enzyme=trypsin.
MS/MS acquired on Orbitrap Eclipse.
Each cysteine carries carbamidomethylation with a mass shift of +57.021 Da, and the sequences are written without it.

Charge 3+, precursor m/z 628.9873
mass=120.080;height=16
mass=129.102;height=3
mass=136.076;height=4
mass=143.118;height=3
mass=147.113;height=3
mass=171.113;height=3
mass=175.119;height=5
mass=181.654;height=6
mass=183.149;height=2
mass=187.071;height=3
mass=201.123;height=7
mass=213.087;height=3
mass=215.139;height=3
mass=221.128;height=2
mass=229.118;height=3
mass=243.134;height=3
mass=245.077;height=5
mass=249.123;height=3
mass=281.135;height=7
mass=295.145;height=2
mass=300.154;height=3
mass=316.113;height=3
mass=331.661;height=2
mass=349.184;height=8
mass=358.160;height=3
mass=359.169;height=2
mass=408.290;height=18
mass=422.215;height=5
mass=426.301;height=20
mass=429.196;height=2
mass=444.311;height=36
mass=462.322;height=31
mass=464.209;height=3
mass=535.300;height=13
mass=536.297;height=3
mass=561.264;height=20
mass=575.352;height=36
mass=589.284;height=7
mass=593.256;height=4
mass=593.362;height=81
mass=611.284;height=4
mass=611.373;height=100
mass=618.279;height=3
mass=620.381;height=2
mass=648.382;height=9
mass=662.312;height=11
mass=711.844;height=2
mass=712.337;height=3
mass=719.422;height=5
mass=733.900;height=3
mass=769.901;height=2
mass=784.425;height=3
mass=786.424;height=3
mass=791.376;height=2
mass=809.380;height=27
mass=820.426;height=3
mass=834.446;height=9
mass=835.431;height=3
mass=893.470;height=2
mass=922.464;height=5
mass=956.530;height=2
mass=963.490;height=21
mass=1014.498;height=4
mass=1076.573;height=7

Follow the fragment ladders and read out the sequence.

The 3+ precursor at m/z 628.9873 corresponds to a neutral mass of 1883.940 Da.

y ladder (C-terminus first), start = water + proton (19.018):
y1 175.119: +156.101 = R
y3 349.184: +174.065 = a gap consistent with S + S
y4 464.209: +115.025 = D
y5 561.264: +97.055 = P
y6 662.312: +101.048 = T
y7 809.380: +147.068 = F
y8 922.464: +113.084 = L/I
The last y ion falls 962.48 short of MH+, which corresponds to an open gap

b fragments, read from the N-terminus, starting with one proton (1.007):
b 422.215: +421.208 = an open gap
b 535.300: +113.085 = L/I
b 648.382: +113.082 = L/I
b 719.422: +71.040 = A
b 834.446: +115.024 = D
b 963.490: +129.044 = E
b 1076.573: +113.083 = L/I

What the steps support is (421.208 Da)LLADELFTPD(174.065 Da)R; they leave the rest open. Mass does not tell L from I, so L stands for either.

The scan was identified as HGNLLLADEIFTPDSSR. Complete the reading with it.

421.208 Da is HGNL, whose residues add up to 421.207.
174.065 Da is SS, whose residues add up to 174.064.
Whole peptide: calculated 1883.938 Da, measured 1883.940.

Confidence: 99%
Assigned peaks:
y1+ +R	175.119
y3+ +SS	349.184
y4+ +D	464.209
y5+ +P	561.264
y5++	281.135
y6+ +T	662.312
y6++	331.661
y7+ +F	809.380
y8+ +I	922.464
b4+	422.215
b5+ +L	535.300
b6+ +L	648.382
b7+ +A	719.422
b8+ +D	834.446
b9+ +E	963.490
b10+ +I	1076.573
y7-H2O+	791.376
internal LAD	300.154
internal ADE	316.113
internal DEI	358.160
internal LADE	429.196
F immonium	120.080